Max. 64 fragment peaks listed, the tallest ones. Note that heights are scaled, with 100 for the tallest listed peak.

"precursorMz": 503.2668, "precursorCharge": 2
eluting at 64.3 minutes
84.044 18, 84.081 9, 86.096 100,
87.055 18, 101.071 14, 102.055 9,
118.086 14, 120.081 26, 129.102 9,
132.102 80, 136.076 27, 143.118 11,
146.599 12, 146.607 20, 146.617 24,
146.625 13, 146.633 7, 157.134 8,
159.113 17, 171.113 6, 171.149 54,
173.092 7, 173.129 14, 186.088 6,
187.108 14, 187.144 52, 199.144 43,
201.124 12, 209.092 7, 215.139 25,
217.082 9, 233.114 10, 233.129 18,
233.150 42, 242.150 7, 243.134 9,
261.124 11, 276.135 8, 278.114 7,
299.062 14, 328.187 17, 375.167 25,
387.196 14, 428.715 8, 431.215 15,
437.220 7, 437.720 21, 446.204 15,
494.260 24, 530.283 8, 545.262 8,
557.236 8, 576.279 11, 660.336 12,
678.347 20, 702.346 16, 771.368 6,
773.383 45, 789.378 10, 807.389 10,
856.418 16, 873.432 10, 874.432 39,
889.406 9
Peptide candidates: {"VVEPYNATL": "99%"}
Chemical formula: C46H72N10O15 | Intensity explained: 60% | Neutral mass: 1004.519 Da | Order not shown by the fragments: P4-N6
Peak annotations: 84.044 = immonium E-H2O, 86.096 = immonium L/I, 87.055 = immonium N, 102.055 = immonium E, 132.102 = y1, 136.076 = immonium Y, 171.149 = a2, 173.092 = int AT, 186.088 = int NA, 199.144 = b2, 215.139 = y2-H2O, 233.129 = int PY-CO, 233.150 = y2, 261.124 = int PY, 278.114 = int YN, 328.187 = b3, 375.167 = int PYN, 446.204 = int PYNA, 494.260 = parent-H2O++, 660.336 = y6-H2O, 678.347 = y6, 702.346 = b6, 773.383 = b7, 789.378 = y7-H2O, 807.389 = y7, 856.418 = b8-H2O, 874.432 = b8

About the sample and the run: The sample under study is from Homo sapiens. A protease was not used on the sample before the peptides were measured. Spectra from Orbitrap Fusion, fragmentation method HCD.